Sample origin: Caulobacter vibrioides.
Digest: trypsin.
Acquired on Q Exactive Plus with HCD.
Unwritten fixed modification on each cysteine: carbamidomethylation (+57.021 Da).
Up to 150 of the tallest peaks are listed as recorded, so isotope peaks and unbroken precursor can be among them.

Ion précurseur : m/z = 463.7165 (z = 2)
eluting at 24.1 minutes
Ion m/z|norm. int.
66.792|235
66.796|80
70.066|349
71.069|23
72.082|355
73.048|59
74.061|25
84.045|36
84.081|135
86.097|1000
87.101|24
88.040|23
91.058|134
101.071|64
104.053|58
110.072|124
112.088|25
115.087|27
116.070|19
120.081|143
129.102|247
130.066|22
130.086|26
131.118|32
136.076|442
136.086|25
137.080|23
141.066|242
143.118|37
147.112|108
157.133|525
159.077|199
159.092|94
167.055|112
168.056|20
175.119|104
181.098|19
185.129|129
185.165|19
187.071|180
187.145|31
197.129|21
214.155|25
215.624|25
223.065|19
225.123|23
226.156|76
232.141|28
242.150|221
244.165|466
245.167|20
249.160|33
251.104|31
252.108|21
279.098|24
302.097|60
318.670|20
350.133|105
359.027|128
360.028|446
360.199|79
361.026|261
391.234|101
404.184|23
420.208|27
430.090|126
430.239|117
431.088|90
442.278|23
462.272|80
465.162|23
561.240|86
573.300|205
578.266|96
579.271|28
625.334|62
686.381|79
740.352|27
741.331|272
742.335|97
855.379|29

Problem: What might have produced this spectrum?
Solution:
- ADDYAFPK, probability 0.99

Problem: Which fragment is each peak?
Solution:
70.066  imm. P
71.069  imm. P isotope
84.081  imm. K-17
88.040  imm. D
120.081  imm. F
129.102  y1-18
130.086  y1-17
136.076  imm. Y
137.080  imm. Y isotope
147.112  y1
159.077  a2
187.071  b2
226.156  y2-18
244.165  y2
245.167  y2 isotope
302.097  b3
350.133  DYA internal
391.234  y3
465.162  DDYA internal
625.334  y5
740.352  y6
855.379  y7